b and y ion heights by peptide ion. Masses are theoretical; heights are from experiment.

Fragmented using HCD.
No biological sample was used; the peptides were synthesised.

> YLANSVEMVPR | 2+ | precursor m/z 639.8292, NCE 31
(175.1190, 120) = y1
(272.1717, 240) = y2
(277.1547, 490) = b2
(348.1918, 90) = b3
(371.2401, 70) = y3
(462.2347, 40) = b4
(502.2806, 150) = y4
(631.3232, 410) = y5
(730.3916, 220) = y6
(817.4236, 280) = y7
(931.4666, 440) = y8
(1002.5037, 999) = y9
(1115.5878, 50) = y10

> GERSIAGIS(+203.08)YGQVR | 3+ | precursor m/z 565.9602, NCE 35
(175.1190, 929) = y1
(274.1874, 90) = y2
(343.1725, 270) = b3
(459.2674, 889) = y4
(537.7749, 110) = b9 2+
(614.3256, 130) = b6
(622.3307, 539) = y5
(671.3471, 290) = b7
(784.4312, 999) = b8

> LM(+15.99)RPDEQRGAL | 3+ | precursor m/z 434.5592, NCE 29
(132.1019, 130) = y1
(203.1390, 10) = y2
(209.1176, 20) = b3 2+
(261.1267, 10) = b2
(315.1574, 50) = b5 2+
(379.6787, 10) = b6 2+
(416.2616, 40) = y4
(417.2278, 30) = b3
(443.2249, 20) = y8 2+
(521.2755, 330) = y9 2+
(544.3202, 130) = y5
(550.2693, 40) = b9 2+
(585.7878, 250) = b10 2+
(594.7932, 999) = y10 2+
(629.3076, 10) = b5
(673.3628, 70) = y6
(758.3502, 10) = b6
(788.3897, 20) = y7
(885.4424, 60) = y8

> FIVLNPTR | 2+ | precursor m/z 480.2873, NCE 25
(261.1598, 470) = b2
(350.2110, 40) = y6 2+
(360.2282, 150) = b3
(373.2194, 140) = y3
(406.7531, 20) = y7 2+
(473.3122, 20) = b4
(487.2623, 260) = y4
(600.3464, 400) = y5
(699.4148, 999) = y6
(812.4988, 40) = y7

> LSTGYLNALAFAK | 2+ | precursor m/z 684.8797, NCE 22
(147.1128, 80) = y1
(201.1234, 250) = b2
(218.1499, 160) = y2
(302.1711, 30) = b3
(359.1925, 70) = b4
(365.2183, 180) = y3
(436.2554, 200) = y4
(505.7871, 60) = y9 2+
(522.2559, 180) = b5
(534.2979, 20) = y10 2+
(549.3395, 120) = y5
(584.8217, 999) = y11 2+
(620.3766, 130) = y6
(628.3377, 240) = y12 2+
(635.3399, 100) = b6
(734.4196, 440) = y7
(749.3828, 30) = b7
(820.4199, 30) = b8
(847.5036, 519) = y8
(933.5040, 40) = b9
(1004.5411, 40) = b10
(1010.5670, 210) = y9
(1067.5884, 300) = y10
(1151.6095, 30) = b11
(1168.6361, 250) = y11
(1222.6466, 20) = b12
(1255.6681, 100) = y12

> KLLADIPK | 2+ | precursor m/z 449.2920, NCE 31
(147.1128, 130) = y1
(242.1863, 60) = b2
(244.1656, 999) = y2
(357.2496, 130) = y3
(385.2445, 120) = y7 2+
(472.2766, 30) = y4
(541.3344, 140) = b5
(543.3137, 180) = y5
(654.4185, 150) = b6
(656.3978, 559) = y6
(751.4713, 40) = b7
(769.4818, 350) = y7

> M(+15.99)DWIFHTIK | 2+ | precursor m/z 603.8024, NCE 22
(147.1128, 390) = y1
(260.1969, 140) = y2
(263.0696, 619) = b2
(361.2445, 310) = y3
(449.1489, 789) = b3
(472.7713, 350) = y7 2+
(474.2076, 70) = b7 2+
(498.3035, 360) = y4
(530.2847, 50) = y8 2+
(562.2330, 300) = b4
(645.3719, 999) = y5
(709.3014, 90) = b5
(758.4559, 669) = y6
(846.3604, 120) = b6
(944.5353, 480) = y7
(947.4080, 110) = b7
(1059.5621, 120) = y8
(1060.4921, 200) = b8

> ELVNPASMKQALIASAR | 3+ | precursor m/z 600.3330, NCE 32
(175.1190, 120) = y1
(243.1339, 420) = b2
(246.1561, 30) = y2
(259.1583, 20) = y5 2+
(333.1881, 150) = y3
(342.2024, 70) = b3
(404.2252, 490) = y4
(456.2453, 30) = b4
(479.2956, 70) = y9 2+
(517.3093, 460) = y5
(544.8159, 30) = y10 2+
(588.3319, 140) = y11 2+
(623.8505, 100) = y12 2+
(630.3933, 250) = y6
(672.3768, 999) = y13 2+
(701.4304, 290) = y7
(729.3983, 340) = y14 2+
(778.9325, 210) = y15 2+
(829.4890, 350) = y8
(835.4745, 20) = y16 2+
(957.5840, 110) = y9
(1088.6245, 60) = y10
(1175.6565, 100) = y11
(1246.6936, 30) = y12
(1343.7463, 20) = y13

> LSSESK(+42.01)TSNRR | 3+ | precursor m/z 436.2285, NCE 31
(175.1190, 40) = y1
(201.1234, 50) = b2
(402.2278, 20) = y6 2+
(445.7438, 170) = y7 2+
(510.2651, 80) = y8 2+
(553.7811, 649) = y9 2+
(597.2971, 999) = y10 2+

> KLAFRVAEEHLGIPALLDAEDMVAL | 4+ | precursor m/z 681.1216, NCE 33
(132.1019, 559) = y1
(203.1390, 929) = y2
(242.1863, 20) = b2
(302.2074, 40) = y3
(432.2471, 10) = b11 3+
(451.2542, 80) = b12 3+
(488.9489, 100) = b13 3+
(521.2998, 30) = b14 3+
(522.7955, 10) = b9 2+
(544.9789, 320) = b15 3+
(582.6735, 230) = b16 3+
(591.3250, 120) = b10 2+
(620.3682, 60) = b17 3+
(647.8669, 100) = b11 2+
(658.7106, 949) = b18 3+
(676.3777, 390) = b12 2+
(682.3896, 130) = b19 3+
(725.4038, 60) = b20 3+
(732.9197, 999) = b13 2+
(763.7461, 220) = b21 3+
(781.4461, 50) = b14 2+
(807.4263, 20) = b22 3+
(816.9647, 599) = b15 2+
(827.4333, 20) = y23 3+
(873.5067, 749) = b16 2+
(915.5411, 30) = b8
(930.0487, 290) = b17 2+
(987.5622, 330) = b18 2+
(1023.0807, 90) = b19 2+
(1044.5836, 20) = b9
(1087.6021, 20) = b20 2+
(1145.1155, 350) = b21 2+
(1181.6426, 20) = b10
(1210.6357, 50) = b22 2+
(1294.7267, 10) = b11
(1464.8322, 20) = b13

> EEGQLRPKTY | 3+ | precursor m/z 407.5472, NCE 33
(182.0812, 999) = y1
(254.6419, 20) = y4 2+
(259.0925, 20) = b2
(283.1288, 729) = y2
(332.6925, 230) = y5 2+
(389.2345, 390) = y6 2+
(411.2238, 80) = y3
(453.2638, 90) = y7 2+
(481.7745, 749) = y8 2+
(508.2766, 280) = y4
(520.2802, 30) = b9 2+
(546.2958, 50) = y9 2+
(664.3777, 290) = y5
(777.4617, 360) = y6
(905.5203, 20) = y7
(962.5418, 10) = y8